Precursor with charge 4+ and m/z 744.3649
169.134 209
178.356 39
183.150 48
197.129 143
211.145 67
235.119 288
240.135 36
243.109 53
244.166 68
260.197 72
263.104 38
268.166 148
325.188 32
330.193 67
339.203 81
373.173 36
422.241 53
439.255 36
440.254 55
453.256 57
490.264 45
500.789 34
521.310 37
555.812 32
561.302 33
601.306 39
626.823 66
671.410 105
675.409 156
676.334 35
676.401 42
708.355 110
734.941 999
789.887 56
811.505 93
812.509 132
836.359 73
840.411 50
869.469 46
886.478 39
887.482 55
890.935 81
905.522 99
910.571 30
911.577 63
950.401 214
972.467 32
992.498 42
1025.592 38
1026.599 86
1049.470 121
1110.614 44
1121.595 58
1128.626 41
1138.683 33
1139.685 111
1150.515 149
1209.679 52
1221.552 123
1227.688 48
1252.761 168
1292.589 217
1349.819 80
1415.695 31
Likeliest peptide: GSIDFVGINQYTTYYMSEPHPTTKPK - good, 90%
Theoretical neutral mass: 2973.4219 Da | Intensity explained: 15% | Bond coverage: 12 of 25 | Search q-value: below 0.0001 | Order taken from the database: G1-D4, F5-G7, I8-Q10, S17-E18, P19-H20, P21-K24, P25-K26
Peaks accounted for:
- b3-H2O, 240.135
- y2, 244.166
- b4, 373.173
- y10 2+, 561.302
- y11 2+, 626.823
- y6, 671.410
- b7, 676.334
- y12 2+, 708.355
- y13 2+, 789.887
- y14 2+, 840.411
- y15 2+, 890.935
- y8, 905.522
- y16 2+, 972.467
- y10, 1121.595
- y12, 1415.695
Another precursor seems to contribute: HPLIDVPNLQVIK, 2+, precursor 743.44. Ions: b2 235.119, y2 260.197, y7 811.505, b8 886.478, y8 910.571, y10 1138.683

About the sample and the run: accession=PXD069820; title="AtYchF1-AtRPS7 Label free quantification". The sample was obtained from Arabidopsis thaliana. Recorded for this sample: material: whole seedlings; time: 11 days old. The digesting enzyme was trypsin. Instrument: Orbitrap Fusion Lumos, HCD.